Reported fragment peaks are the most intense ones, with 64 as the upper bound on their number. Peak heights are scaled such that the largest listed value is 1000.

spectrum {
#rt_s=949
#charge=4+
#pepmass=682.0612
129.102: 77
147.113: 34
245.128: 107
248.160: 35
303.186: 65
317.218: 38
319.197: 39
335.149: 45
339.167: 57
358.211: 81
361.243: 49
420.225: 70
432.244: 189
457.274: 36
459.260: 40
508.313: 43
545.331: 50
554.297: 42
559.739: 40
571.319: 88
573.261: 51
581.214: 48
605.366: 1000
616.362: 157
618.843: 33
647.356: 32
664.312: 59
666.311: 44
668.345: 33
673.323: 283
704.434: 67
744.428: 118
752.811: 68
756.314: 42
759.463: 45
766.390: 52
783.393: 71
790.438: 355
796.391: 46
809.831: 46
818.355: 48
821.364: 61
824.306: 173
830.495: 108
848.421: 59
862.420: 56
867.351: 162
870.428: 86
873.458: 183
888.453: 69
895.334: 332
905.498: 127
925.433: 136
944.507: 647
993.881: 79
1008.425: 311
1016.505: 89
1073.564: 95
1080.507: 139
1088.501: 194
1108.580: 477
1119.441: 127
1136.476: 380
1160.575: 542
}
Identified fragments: 129.102 b2++ | 147.113 y1 | 248.160 y2 | 303.186 y5++ | 358.211 internal PFI | 361.243 y3 | 457.274 b4 | 459.260 internal PFIT | 508.313 y4 | 571.319 b5 | 573.261 b10++ | 605.366 y5 | 704.434 y6 | 752.811 b13++ | 783.393 b7 | 809.831 b14++ | 867.351 b15++ | 870.428 b8 | 905.498 y8
Candidate: KKAENPDSM(+15.99)QEDDNDSNSVPFITK, probability 0.99
Mods: oxidation on M9 | Monoisotopic mass: 2724.2185 Da | Mass error: -1.0 ppm | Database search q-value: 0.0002 | Observed mass: 2724.216 Da

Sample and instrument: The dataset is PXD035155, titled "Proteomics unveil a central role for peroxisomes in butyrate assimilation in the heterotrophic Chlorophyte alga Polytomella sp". Sample: Polytomella sp. SAG 198.80. Recorded for this sample: strain: SAG 198.80; material: cells; medium: HAP medium with acetate (1 gC/L); time: exponential growth phase. The protease here was trypsin. The mass spectrometer was Q Exactive HF.